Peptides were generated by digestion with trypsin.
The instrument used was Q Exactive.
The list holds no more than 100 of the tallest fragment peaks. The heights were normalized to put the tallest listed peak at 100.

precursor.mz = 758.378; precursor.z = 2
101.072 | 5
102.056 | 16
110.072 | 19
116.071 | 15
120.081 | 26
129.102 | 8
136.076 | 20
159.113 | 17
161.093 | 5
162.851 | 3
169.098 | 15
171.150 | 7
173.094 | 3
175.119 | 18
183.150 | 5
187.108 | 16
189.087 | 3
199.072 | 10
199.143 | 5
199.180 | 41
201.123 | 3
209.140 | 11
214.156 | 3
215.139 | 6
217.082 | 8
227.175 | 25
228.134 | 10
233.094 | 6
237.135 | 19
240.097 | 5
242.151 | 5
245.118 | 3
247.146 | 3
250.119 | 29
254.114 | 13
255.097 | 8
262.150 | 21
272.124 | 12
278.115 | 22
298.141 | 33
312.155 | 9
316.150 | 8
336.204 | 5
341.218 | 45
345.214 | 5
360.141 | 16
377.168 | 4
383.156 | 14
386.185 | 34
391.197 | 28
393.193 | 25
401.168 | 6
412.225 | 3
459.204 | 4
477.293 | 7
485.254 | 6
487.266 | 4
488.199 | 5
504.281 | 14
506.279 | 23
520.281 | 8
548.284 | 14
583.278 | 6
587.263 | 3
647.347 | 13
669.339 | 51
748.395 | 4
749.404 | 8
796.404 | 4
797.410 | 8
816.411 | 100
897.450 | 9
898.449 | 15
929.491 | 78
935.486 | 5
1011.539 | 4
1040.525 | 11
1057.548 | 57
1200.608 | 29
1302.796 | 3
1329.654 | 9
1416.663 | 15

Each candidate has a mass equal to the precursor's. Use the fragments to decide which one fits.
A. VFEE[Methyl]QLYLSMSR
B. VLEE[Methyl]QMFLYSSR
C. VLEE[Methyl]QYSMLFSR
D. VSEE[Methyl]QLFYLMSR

Option D, VSEE[Methyl]QLFYLMSR.

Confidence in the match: 0.90
Annotation: 816.411 y6; 929.491 y7; 1057.548 y8; 669.339 y5; 298.141 b3-H2O; 1200.608 y9; 120.081 immonium F; 393.193 y3; 506.279 y4; 262.150 y2; 136.076 immonium Y; 175.119 y1; 159.113 a2; 187.108 b2; 360.141 int(SEE[Methyl]); 102.056 immonium E; 169.098 b2-H2O; 1416.663 y11; 383.156 int(EE[Methyl]Q-H2O); 254.114 int(E[Methyl]Q-H2O); 272.124 int(E[Methyl]Q); 1040.525 y8-NH3; 199.072 int(SE-H2O); 1329.654 y10; 217.082 int(SE); 316.150 b3; 520.281 y8-H2O^2; 401.168 int(EE[Methyl]Q); 101.072 immonium Q; 488.199 int(SEE[Methyl]Q); 242.151 int(QL); 459.204 b4; 587.263 b5; 189.087 int(SE-CO); 214.156 int(QL-CO)